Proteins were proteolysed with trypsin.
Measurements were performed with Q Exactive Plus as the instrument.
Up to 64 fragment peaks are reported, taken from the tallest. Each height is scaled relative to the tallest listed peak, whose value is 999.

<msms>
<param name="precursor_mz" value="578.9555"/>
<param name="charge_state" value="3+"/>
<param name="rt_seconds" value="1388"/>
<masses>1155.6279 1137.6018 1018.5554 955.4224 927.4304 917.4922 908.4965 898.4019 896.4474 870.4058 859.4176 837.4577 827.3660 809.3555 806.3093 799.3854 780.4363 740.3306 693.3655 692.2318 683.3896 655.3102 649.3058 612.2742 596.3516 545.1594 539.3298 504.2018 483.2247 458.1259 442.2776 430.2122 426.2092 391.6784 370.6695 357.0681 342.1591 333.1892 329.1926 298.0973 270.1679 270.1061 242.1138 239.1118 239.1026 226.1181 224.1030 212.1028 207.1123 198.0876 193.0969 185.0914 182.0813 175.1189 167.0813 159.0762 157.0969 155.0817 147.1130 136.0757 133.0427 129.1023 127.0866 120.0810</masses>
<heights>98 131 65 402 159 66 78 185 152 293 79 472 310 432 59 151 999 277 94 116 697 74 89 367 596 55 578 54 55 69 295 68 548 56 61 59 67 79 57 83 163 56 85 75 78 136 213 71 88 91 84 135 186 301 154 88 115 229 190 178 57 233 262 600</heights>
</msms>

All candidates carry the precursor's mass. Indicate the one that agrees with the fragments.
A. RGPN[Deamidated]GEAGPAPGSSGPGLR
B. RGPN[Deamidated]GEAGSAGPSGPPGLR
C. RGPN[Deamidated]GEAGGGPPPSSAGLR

Candidate B.

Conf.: 0.95
Peak identities:
y8 780.44
y7 683.39
y6 596.35
y5 539.33
b4 426.21
y9 837.46
b9-H2O 809.36
b11 955.42
b6 612.27
b9 827.37
y1 175.12
y4 442.28
a10 870.41
b8 740.33
int. GP-CO 127.09
int. GP 155.08
int. GPS-H2O 224.10
b10 898.40
y5++ 270.17
a11 927.43
int. PS-H2O 167.08
int. AGP 226.12
int. PS 185.09
int. PS-CO 157.10
int. SA 159.08
int. GPS 242.11
y7-H2O++ 333.19
y10 908.50
b7++ 342.16
b8++ 370.67
int. GPN[Deamidated] 270.11